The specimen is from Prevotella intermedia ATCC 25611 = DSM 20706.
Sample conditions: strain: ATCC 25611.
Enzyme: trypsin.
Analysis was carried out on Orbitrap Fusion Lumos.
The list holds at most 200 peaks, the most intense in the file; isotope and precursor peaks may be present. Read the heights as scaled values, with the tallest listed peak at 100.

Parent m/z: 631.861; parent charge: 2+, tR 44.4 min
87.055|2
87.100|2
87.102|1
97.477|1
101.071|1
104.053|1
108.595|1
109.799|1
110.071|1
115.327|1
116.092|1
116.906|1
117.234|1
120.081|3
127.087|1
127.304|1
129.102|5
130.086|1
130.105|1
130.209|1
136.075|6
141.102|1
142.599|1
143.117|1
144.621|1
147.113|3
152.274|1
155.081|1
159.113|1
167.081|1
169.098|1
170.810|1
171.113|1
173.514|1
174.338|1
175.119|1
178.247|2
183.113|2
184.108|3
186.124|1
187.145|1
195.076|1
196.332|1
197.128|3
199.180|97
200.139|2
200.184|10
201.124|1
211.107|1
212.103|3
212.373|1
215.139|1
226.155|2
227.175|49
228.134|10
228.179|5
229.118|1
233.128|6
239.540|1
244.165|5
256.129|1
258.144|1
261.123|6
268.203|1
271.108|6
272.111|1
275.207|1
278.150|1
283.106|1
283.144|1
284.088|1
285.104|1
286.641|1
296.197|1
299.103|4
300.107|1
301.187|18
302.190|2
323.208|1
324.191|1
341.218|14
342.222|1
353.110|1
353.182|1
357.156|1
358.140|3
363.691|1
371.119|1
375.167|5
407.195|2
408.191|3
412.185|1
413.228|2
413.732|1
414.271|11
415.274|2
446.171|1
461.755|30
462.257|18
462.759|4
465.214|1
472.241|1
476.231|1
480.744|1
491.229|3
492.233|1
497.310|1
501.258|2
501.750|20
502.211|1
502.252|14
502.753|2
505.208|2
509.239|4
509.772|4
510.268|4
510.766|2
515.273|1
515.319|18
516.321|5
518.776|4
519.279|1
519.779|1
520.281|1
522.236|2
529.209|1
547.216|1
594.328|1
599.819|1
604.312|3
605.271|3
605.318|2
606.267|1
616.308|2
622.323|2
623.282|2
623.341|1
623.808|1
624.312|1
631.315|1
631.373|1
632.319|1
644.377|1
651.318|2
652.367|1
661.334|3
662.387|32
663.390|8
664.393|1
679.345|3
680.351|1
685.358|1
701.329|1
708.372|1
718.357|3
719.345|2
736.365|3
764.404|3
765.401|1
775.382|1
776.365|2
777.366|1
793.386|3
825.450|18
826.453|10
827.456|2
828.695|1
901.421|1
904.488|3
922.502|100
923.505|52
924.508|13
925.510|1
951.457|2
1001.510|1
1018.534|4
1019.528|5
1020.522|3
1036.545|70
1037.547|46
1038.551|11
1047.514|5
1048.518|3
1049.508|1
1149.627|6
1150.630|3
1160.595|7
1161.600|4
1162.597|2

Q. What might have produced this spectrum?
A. IINPYFTLGPK
Conf.: secure

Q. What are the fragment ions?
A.
- 147.113: y1
- 244.165: y2
- 301.187: y3
- 414.271: y4
- 515.319: y5
- 662.387: y6
- 825.450: y7
- 413.228: y7++
- 922.502: y8
- 461.755: y8++
- 1036.545: y9
- 518.776: y9++
- 1149.627: y10
- 227.175: b2
- 341.218: b3
- 129.102: y1-H2O
- 130.086: y1-NH3
- 226.155: y2-H2O
- 497.310: y5-H2O
- 644.377: y6-H2O
- 904.488: y8-H2O
- 1018.534: y9-H2O
- 1019.528: y9-NH3
- 509.772: y9-H2O++
- 510.268: y9-NH3++
- 323.208: b3-H2O
- 324.191: b3-NH3
- 199.180: a2
- 127.087: internal GP-CO
- 143.117: internal LG-CO
- 155.081: internal GP
- 171.113: internal LG
- 184.108: internal NP-CO
- 187.145: internal TL-CO
- 197.128: internal TL-H2O
- 200.139: internal IN-CO
- 212.103: internal NP
- 215.139: internal TL
- 228.134: internal IN
- 233.128: internal PY-CO
- 261.123: internal PY
- 375.167: internal NPY
- 408.191: internal PYF
- 412.185: internal YFT
- 509.239: internal PYFT
- 522.236: internal NPYF
- 622.323: internal PYFTL
- 679.345: internal PYFTLG
- 87.055: Imm-N
- 120.081: Imm-F
- 136.075: Imm-Y
- 130.105: y1-H2O M+1
- 200.184: a2 M+1
- 228.179: b2 M+1
- 302.190: y3 M+1
- 342.222: b3 M+1
- 413.732: y7++ M+1
- 415.274: y4 M+1
- 462.257: y8++ M+1
- 462.759: y8++ M+2
- 510.766: y9-NH3++ M+1
- 516.321: y5 M+1
- 519.279: y9++ M+1
- 519.779: y9++ M+2
- 663.390: y6 M+1
- 664.393: y6 M+2
- 680.351: internal PYFTLG M+1
- 826.453: y7 M+1
- 827.456: y7 M+2
- 923.505: y8 M+1
- 924.508: y8 M+2
- 925.510: y8 M+3
- 1037.547: y9 M+1
- 1038.551: y9 M+2
- 1150.630: y10 M+1